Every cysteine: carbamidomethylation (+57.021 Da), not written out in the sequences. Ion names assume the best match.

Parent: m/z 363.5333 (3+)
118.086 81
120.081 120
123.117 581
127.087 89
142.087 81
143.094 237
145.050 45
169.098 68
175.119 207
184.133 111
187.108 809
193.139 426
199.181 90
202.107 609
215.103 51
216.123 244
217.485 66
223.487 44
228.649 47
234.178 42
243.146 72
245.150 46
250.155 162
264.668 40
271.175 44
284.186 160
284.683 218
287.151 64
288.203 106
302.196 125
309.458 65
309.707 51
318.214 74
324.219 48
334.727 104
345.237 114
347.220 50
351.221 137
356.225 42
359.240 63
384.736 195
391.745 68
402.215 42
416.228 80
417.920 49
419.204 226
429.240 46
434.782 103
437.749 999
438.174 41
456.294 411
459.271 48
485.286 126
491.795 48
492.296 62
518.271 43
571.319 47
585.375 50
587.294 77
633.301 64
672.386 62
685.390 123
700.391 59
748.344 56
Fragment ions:
175.119 y1
288.203 y2
359.240 y3
456.294 y4
228.649 y4²⁺
571.319 y5
243.146 y6³⁺
437.749 y7²⁺
215.103 b2
518.271 b4
633.301 b5
271.175 y2-NH3
429.240 y7-NH3²⁺
187.108 a2
419.204 int FRD
120.081 F immonium
Likeliest peptide: DVFRDPALR [99%]
Modified residues: none; Molecular formula: C48H77N15O14; Calculated monoisotopic mass: 1087.5774 Da; Error: +0.6 ppm; Matched intensity: 37%; Bonds covered: 7 of 8; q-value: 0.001; Species: Ramazzottius varieornatus; Neutral mass: 1087.578 Da; Order taken from the database: D1-V2

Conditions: The study covers Ramazzottius varieornatus and Hypsibius exemplaris. Recorded for this sample: material: storage cells; treatment: starved 48 h. Protein cleavage by trypsin. Tandem mass spectra were obtained on Orbitrap Exploris 480 by means of HCD fragmentation.